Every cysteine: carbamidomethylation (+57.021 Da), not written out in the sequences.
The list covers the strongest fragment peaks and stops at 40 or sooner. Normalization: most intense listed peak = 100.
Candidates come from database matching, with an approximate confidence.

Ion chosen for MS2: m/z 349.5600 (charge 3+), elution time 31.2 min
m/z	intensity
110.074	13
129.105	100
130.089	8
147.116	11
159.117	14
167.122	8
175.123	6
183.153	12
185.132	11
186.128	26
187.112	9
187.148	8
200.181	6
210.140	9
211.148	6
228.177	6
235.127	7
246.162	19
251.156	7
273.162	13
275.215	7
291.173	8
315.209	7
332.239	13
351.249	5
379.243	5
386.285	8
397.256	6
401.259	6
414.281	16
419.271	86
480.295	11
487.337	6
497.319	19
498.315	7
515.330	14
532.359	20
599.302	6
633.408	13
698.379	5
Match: KVSVTLSGKK
P(correct): 60%
Precursor neutral mass: 1045.658 Da
Labelled peaks: b3 at 315.209

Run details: Source organism: Homo sapiens. The experiment used HCD for fragmentation.